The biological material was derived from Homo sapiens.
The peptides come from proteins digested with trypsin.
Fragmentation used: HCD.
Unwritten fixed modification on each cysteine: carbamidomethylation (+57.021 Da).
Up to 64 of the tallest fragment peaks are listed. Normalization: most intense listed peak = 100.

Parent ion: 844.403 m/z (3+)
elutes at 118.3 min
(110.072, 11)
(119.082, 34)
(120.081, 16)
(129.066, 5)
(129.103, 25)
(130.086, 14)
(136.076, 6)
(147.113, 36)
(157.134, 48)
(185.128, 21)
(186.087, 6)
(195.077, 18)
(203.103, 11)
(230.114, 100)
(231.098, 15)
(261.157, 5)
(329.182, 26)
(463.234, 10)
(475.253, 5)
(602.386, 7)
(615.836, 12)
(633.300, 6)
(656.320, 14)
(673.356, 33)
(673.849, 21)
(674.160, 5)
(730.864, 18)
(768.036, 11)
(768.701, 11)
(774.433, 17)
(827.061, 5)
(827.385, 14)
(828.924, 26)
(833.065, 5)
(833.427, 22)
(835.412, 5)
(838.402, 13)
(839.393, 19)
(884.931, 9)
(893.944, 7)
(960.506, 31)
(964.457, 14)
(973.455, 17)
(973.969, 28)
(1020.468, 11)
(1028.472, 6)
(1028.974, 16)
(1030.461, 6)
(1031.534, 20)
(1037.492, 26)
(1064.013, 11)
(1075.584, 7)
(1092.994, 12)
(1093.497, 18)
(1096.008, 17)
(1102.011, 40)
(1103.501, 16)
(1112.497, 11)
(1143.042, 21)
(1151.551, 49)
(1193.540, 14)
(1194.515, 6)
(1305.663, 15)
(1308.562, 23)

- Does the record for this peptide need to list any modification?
  Yes, the peptide bears deamidation on N10.

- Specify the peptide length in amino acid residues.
  It contains 22 residues.

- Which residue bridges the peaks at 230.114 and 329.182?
  Gap of 99.068 observed, consistent with residue mass 99.068 for valine (V).

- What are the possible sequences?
  TQVEQCEPVN(+0.98)DAVRRAVDAMNK (prob. 99%)

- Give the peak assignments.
  147.113 is y1, 261.157 is y2, 463.234 is y4, 615.836 is y11++, 673.356 is y12++, 730.864 is y13++, 828.924 is y15++, 973.455 is y17++, 1037.492 is y18++, 1102.011 is y19++, 1151.551 is y20++, 768.036 is y20+++, 230.114 is b2, 329.182 is b3, 129.103 is y1-H2O, 130.086 is y1-NH3, 884.931 is y16-NH3++, 964.457 is y17-H2O++, 1028.472 is y18-H2O++, 1028.974 is y18-NH3++, 1092.994 is y19-H2O++, 1093.497 is y19-NH3++, 1143.042 is y20-NH3++, 838.402 is precursor-H2O+++